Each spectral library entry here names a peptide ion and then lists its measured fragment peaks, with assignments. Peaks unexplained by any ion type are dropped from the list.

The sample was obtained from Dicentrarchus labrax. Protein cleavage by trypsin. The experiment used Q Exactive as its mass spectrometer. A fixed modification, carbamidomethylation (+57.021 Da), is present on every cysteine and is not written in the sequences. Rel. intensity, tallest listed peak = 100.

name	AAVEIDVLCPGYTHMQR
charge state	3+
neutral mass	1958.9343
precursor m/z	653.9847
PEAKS
136.0757 7 (Y immonium)
143.0815 18 (b2)
175.1191 21 (y1)
242.1500 23 (b3)
300.1564 7 (internal AVE)
328.1868 20 (internal IDV)
340.1507 9 (internal EID-H2O)
343.1985 4 (a4)
358.1612 8 (internal EID)
371.1927 12 (b4)
373.1906 4 (internal VLC)
434.2191 6 (y3)
457.2295 10 (internal VEID)
495.2342 17 (y8^2+)
571.2766 7 (y4)
575.2500 8 (y9^2+)
672.3251 14 (y5)
835.3871 6 (y6)
892.4077 12 (y7)
989.4621 100 (y8)
1149.4943 35 (y9)
1262.5789 17 (y10)
$$$$
Assignment confidence: 99%

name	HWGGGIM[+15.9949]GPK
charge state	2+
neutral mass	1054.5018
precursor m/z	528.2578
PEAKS
84.0815 9 (K-NH3 immonium)
86.0972 12 (L/I immonium)
110.0717 100 (H immonium)
129.1025 13 (y1-H2O)
130.0865 5 (y1-NH3)
147.1130 6 (y1)
159.0919 11 (W immonium)
226.1552 4 (y2-H2O)
244.1655 7 (y2)
296.1506 33 (a2)
301.1882 5 (y3)
306.1354 3 (b2-H2O)
324.1458 28 (b2)
363.1557 3 (b3-H2O)
384.2243 6 (y4-CH4SO)
448.2227 5 (y4)
496.2600 14 (parent-CH4SO^2+)
611.3501 6 (y7-CH4SO)
668.3729 31 (y8-CH4SO)
675.3485 4 (y7)
732.3697 17 (y8)
854.4553 13 (y9-CH4SO)
918.4542 4 (y9)
$$$$
Assignment confidence: 99%

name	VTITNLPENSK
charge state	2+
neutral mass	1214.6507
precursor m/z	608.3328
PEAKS
84.0451 32 (E-H2O immonium)
84.0814 31 (K-NH3 immonium)
86.0971 97 (L/I immonium)
129.1022 31 (y1-H2O)
130.0865 17 (y1-NH3)
147.1131 49 (y1)
173.1286 22 (a2)
183.1129 20 (b2-H2O)
201.1236 32 (b2)
234.1453 23 (y2)
296.1969 14 (b3-H2O)
329.1825 12 (internal ITN)
341.1460 11 (internal PEN)
348.1871 9 (y3)
428.1771 9 (internal PENS)
556.2751 9 (y5-H2O)
574.2833 100 (y5)
687.3707 10 (y6)
801.4060 16 (y7)
902.4556 32 (y8)
1015.5438 8 (y9)
$$$$
Assignment confidence: 99%